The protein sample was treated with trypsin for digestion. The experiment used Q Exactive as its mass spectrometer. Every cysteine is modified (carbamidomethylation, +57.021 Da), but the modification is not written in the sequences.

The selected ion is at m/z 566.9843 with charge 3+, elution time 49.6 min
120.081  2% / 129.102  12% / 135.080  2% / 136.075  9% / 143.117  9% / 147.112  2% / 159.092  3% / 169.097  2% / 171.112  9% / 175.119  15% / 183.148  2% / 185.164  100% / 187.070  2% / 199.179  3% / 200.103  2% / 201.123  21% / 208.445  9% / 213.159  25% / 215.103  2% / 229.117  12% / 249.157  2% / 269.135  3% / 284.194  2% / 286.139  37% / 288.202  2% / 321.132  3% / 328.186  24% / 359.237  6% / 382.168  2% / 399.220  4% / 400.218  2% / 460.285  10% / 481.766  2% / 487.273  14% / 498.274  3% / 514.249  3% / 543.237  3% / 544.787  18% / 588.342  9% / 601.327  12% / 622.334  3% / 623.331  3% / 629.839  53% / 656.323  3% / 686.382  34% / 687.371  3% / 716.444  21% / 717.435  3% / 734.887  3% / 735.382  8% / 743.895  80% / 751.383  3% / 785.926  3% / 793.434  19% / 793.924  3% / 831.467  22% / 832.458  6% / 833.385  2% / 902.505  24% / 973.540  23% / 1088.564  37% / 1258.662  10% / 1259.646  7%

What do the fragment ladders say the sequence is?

For precursor m/z 566.9843 and charge 3+: neutral mass 1697.931 Da.

y series (read from the C-terminus; start 19.018, water plus a proton):
y1 175.119: +156.101 = R
y2 288.202: +113.083 = L/I
y3 359.237: +71.035 = A
y4 460.285: +101.048 = T
y5 588.342: +128.057 = Q
y6 716.444: +128.102 = K
y7 831.467: +115.023 = D
y8 902.505: +71.038 = A
y9 973.540: +71.035 = A
y10 1088.564: +115.024 = D
y12 1258.662: +170.098 = maybe A + V, or G + L/I; order not shown
From: last y ion; to: whole peptide (MH+); difference: 440.28 = residues left unassigned

b series | from N-terminus | start H+ (1.007):
b2 213.159: +212.152 = maybe L/I + V; order not shown
b3 328.186: +115.027 = D

The complement of y 1258.662 lies 113.10 from b 328.186: L/I

From these steps alone: [212.152 Da]DL[170.098 Da]DAADKQTALR. Mass does not tell L from I, so L stands for either.

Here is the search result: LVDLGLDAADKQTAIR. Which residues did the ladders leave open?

212.152 Da is LV, whose residues add up to 212.152.
170.098 Da is GL, whose residues add up to 170.106.
Whole peptide: calculated 1697.931 Da, measured 1697.931.

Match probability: 99%
Matched peaks:
- y1, 175.119
- y2, 288.202
- y3, 359.237
- y4, 460.285
- y5, 588.342
- y6, 716.444
- y7, 831.467
- y8, 902.505
- y9, 973.540
- y9++, 487.273
- y10, 1088.564
- y10++, 544.787
- y11++, 601.327
- y12, 1258.662
- y12++, 629.839
- y13++, 686.382
- y14++, 743.895
- y15++, 793.434
- b2, 213.159
- b3, 328.186
- y14-H2O++, 734.887
- y14-NH3++, 735.382
- a2, 185.164
- internal-LG-CO, 143.117
- internal-LG, 171.112
- internal-DA, 187.070
- internal-DL-CO, 201.123
- internal-VD, 215.103
- internal-DL, 229.117
- internal-LGL, 284.194
- internal-DLG, 286.139
- internal-DLGL, 399.220